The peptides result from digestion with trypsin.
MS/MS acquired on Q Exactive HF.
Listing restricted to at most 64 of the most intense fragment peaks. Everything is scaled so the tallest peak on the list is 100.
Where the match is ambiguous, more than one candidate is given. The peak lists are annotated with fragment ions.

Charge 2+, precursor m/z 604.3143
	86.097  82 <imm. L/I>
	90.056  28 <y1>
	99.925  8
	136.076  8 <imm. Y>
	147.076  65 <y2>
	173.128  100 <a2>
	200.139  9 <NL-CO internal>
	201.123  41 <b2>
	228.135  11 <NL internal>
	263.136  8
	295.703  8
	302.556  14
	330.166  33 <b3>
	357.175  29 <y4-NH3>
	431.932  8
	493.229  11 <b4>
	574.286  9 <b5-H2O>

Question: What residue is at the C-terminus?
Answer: Alanine [A].

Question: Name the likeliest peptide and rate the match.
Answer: SIEYVLENLGA
Reliability: 0.99

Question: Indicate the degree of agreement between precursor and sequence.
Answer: The mass error is +0.7 ppm, as the calculated m/z is 604.3139.

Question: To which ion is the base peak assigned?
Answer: That peak, m/z 173.128, is a2: the first 2 residues (SI), charge 1+, minus CO.